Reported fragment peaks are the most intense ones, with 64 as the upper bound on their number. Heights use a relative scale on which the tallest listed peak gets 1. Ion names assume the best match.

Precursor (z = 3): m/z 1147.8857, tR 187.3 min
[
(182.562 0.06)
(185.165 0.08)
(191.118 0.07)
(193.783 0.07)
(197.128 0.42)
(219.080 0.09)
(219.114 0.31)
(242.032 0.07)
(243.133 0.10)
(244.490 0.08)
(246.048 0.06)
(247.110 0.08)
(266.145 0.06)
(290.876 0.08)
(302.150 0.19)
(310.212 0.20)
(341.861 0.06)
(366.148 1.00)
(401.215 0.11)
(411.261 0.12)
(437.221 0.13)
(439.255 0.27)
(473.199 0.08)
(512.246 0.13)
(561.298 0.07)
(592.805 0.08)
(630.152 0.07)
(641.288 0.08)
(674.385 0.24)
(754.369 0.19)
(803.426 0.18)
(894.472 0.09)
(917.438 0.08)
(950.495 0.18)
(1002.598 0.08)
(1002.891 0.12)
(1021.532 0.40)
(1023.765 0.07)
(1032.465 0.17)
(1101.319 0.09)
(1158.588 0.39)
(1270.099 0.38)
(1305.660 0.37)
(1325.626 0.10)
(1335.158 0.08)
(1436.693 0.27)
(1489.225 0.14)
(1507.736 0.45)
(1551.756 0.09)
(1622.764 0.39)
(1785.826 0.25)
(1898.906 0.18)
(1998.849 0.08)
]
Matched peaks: 561.298 -> y5; 674.385 -> y6 +L; 803.426 -> y7 +E; 950.495 -> y8 +F; 1021.532 -> y9 +A; 1305.660 -> y11 +FH; 1436.693 -> y12 +M; 1507.736 -> y13 +A; 754.369 -> y13^2; 1622.764 -> y14 +D; 1785.826 -> y15 +Y; 1898.906 -> y16 +L; 1270.099 -> y22^2; 1489.225 -> y26^2; 219.114 -> b2 +FA; 366.148 -> b3 +M(ox); 1158.588 -> b11; 1325.626 -> y23-H2O^2; 302.150 -> b3-CH4SO; 401.215 -> b4-CH4SO; 191.118 -> a2; 197.128 -> internal VP; 219.080 -> internal AM(ox); 243.133 -> internal LE; 247.110 -> internal M(ox)V; 310.212 -> internal PVL; 439.255 -> internal PVLE; 473.199 -> internal SQQE; 512.246 -> internal PASQQ; 641.288 -> internal PASQQE
Call: FAM(ox)VPVLEPASQQELYDAMFHAFELSEAVR (prob. 99%)
Modified residues: oxidation on M3; Chemical formula: C156H233N37O47S2; Intensity explained: 79%; Backbone bonds with an ion: 16 of 29; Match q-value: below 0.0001; Protein match: Indolepyruvate oxidoreductase subunit IorA (CT0114, Q8KG54); Protein positions: 130-159; Taxon: Chlorobaculum tepidum; Observed mass: 3440.635 Da; Residues whose order the peaks leave open: F1-A2, P5-E8, P9-S11, Q12-E14, F20-H21, S26-R30

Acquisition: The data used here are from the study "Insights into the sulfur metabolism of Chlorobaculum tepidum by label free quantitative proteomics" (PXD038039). Sample organism: Chlorobaculum tepidum TLS. Sample details: material: whole cell lysate; time: 20 hours post incubation. Enzyme used for proteolysis: trypsin. Note that fragmentation was by HCD.